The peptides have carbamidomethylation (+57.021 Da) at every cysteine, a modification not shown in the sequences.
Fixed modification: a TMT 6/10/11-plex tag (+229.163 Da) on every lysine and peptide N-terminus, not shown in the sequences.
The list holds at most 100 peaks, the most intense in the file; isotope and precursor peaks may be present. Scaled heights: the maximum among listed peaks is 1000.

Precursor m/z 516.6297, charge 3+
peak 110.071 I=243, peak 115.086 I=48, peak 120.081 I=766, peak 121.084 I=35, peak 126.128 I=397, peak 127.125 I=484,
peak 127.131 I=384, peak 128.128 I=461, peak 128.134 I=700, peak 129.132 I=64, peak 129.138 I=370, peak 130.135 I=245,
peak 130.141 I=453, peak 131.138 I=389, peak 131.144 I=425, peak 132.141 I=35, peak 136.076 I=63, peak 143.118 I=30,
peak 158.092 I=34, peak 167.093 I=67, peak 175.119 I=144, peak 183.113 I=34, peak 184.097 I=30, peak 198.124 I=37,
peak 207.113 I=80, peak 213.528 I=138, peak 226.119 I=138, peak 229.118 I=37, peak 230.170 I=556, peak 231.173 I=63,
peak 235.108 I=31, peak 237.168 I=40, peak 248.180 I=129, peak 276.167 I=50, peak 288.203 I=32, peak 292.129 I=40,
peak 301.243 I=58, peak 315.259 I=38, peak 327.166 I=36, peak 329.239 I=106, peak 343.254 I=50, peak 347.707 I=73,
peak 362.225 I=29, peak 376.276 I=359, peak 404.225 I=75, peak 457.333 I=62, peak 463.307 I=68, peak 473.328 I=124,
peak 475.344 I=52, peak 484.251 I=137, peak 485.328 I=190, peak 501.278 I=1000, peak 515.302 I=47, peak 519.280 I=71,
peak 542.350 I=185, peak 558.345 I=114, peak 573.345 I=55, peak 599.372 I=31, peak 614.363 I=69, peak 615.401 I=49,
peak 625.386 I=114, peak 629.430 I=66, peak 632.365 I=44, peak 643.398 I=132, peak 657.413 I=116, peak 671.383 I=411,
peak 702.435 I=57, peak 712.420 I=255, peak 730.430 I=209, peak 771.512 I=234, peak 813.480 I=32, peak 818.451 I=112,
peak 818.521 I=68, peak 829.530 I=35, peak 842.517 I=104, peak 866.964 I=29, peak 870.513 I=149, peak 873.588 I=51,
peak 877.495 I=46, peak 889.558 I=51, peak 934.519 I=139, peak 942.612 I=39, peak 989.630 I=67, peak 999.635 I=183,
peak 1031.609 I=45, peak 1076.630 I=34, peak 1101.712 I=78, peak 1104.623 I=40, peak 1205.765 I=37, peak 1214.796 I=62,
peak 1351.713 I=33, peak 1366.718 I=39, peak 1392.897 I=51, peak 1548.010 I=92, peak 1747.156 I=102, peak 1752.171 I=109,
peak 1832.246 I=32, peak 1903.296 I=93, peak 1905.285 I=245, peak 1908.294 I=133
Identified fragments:
ion	m/z
y1 +R	175.119
y2 +T	276.167
y3 +Q	404.225
y4 +P	501.278
y5 +L	614.363
y6 +G	671.383
y7 +F	818.451
b1 +V	329.239
b3 +GV	485.328
b4 +G	542.350
b5 +T	643.398
b6 +S	730.430
b7 +F	877.495
b8 +G	934.519
y1-NH3	158.092
y4-NH3	484.251
b5-H2O	625.386
b6-H2O	712.420
a1	301.243
a3	457.333
a5	615.401
a6	702.435
PQ-CO internal	198.124
SF-CO internal	207.113
PQ internal	226.119
SF internal	235.108
SFG internal	292.129
PQT internal	327.166
imm(F)	120.081
cleaved tag	230.170
reporter ion	126.128
reporter ion	127.125
reporter ion	127.131
reporter ion	128.128
reporter ion	128.134
reporter ion	129.132
reporter ion	129.138
reporter ion	130.135
reporter ion	130.141
reporter ion	131.138
reporter ion	131.144
imm(F) isotope	121.084
reporter ion isotope	132.141
cleaved tag isotope	231.173
Hits:
  VGVGTSFGLPQTR 99%
Modified residues: only the fixed ones
Calculated monoisotopic mass: 1546.8670 Da
Precursor error: +0.2 ppm
Share of listed intensity explained: 69%
Bonds covered: 11 of 12
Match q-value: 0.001
From protein: Lipopolysaccharide-responsive and beige-like anchor protein (LRBA, P50851)
Residues: 2183-2195
Taxon: Homo sapiens
Stretches of unproven order: G2-V3

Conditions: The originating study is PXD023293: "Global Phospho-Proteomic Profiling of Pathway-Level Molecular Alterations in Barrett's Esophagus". In terms of species, the sample is from Homo sapiens. The sample: material: esophageal biopsy; multiplexed: Barrett's esophagus, paired adjacent normal and non-Barrett's control biopsies. The proteins underwent trypsin digestion. Spectra were acquired on Q Exactive HF-X. Note that fragments of known charge are reported as if singly charged.